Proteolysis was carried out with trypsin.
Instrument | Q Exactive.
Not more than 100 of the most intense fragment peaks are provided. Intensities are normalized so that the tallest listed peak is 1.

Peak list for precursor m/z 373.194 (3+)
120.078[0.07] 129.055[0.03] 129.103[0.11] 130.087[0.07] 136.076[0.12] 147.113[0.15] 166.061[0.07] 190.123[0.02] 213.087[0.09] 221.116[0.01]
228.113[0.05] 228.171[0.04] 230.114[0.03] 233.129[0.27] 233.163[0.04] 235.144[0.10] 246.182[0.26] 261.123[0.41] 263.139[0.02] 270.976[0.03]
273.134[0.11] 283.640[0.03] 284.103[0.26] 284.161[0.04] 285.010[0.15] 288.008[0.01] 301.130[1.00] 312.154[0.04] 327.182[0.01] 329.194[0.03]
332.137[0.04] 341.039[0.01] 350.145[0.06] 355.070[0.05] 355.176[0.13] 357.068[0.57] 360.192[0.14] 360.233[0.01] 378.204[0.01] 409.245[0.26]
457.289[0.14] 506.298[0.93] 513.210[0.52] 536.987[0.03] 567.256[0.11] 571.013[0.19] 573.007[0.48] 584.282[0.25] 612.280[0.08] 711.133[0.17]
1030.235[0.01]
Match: YHPDVPYVK
Confidence: 99%
Explained intensity: 64% | Cleavages seen: 6 of 8 | Precursor neutral mass: 1116.560 Da | Order not shown by the fragments: Y1-H2, P3-D4
Explained peaks: 147.113: y1, 246.182: y2, 409.245: y3, 506.298: y4, 301.130: b2, 513.210: b4, 612.280: b5, 129.103: y1-H2O, 130.087: y1-NH3, 228.171: y2-H2O, 273.134: a2, 584.282: a5, 213.087: internal-PD, 233.129: internal-PY-CO, 235.144: internal-YV-CO, 261.123: internal-PY, 263.139: internal-YV, 312.154: internal-PDV, 350.145: internal-HPD, 360.192: internal-VPY, 136.076: immonium Y